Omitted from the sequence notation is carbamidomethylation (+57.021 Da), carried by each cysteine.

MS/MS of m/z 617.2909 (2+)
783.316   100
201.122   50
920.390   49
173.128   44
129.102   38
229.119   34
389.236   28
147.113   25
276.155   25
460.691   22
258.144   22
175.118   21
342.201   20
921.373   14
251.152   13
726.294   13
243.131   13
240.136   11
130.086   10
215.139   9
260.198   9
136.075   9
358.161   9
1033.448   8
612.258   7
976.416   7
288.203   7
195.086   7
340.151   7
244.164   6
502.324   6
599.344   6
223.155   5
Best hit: SLLHGNCYNR (99%)
Mods: only the fixed ones
Formula: C51H80N18O16S
Precursor mass error: -3.9 ppm
Intensity explained: 43%
Bonds covered: 6 of 9
Neutral mass: 1232.567 Da
Residues the ladder does not order: S1-L2, C7-N9
Ions assigned:
* 175.118 = y1
* 612.258 = y4
* 726.294 = y5
* 783.316 = y6
* 460.691 = y7^2
* 1033.448 = y8
* 201.122 = b2
* 173.128 = a2
* 195.086 = internal-HG
* 136.075 = imm Y

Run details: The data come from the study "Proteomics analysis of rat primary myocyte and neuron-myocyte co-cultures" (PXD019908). The material is from Rattus norvegicus. The study asks how sympathetic neurons affect cardiomyocyte network dynamics and conduction, using neonatal rat cardiomyocyte monocultures and sympathetic stellate neuron–cardiomyocyte co-cultures. Label-free proteomics compared co-cultures with myocyte monocultures. Only the co-culture runs are in this set. The proteins had been digested by trypsin. The instrument was Q Exactive.